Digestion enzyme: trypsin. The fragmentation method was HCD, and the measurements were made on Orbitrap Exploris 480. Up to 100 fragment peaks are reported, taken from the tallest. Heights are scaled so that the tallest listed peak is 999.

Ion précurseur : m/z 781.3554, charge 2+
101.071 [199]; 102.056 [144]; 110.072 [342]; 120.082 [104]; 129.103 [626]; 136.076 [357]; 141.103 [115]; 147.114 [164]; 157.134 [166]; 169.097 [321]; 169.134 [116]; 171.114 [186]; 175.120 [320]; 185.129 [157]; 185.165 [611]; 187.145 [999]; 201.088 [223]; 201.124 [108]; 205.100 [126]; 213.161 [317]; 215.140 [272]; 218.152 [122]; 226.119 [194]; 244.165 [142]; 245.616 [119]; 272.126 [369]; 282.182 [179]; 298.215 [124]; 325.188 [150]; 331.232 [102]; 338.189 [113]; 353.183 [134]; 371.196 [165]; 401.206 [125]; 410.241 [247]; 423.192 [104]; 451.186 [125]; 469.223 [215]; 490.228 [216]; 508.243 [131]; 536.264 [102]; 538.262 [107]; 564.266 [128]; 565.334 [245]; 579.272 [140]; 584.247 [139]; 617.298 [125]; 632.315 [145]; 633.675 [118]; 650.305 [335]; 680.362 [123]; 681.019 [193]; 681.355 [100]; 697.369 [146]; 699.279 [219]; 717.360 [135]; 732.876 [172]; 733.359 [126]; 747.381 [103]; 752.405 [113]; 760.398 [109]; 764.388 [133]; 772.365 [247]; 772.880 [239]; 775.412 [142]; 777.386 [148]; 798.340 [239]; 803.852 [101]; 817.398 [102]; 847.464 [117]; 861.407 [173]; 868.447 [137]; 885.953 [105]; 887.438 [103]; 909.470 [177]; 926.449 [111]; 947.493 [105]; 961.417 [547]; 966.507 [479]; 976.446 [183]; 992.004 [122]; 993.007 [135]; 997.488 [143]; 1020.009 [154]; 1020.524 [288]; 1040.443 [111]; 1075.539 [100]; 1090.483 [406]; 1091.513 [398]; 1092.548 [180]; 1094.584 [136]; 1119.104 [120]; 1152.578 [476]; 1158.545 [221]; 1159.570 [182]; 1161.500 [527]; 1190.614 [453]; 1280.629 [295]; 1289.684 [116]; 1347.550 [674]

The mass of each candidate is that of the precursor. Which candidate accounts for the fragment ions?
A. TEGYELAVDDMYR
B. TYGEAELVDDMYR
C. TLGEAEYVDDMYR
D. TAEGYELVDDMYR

C, i.e. TLGEAEYVDDMYR. Ion matches (b and y): 7 for A, 7 for B, 11 for C and 6 for D.

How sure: 0.99
Annotated peaks: 102.056 = immonium E | 136.076 = immonium Y | 175.120 = y1+ | 187.145 = a2+ | 215.140 = b2+ | 244.165 = a3+ | 338.189 = y2+ | 371.196 = int. LGEA | 401.206 = b4+ | 469.223 = y3+ | 584.247 = y4+ | 699.279 = y5+ | 798.340 = y6+ | 961.417 = y7+ | 1161.500 = y9+ | 1347.550 = y11+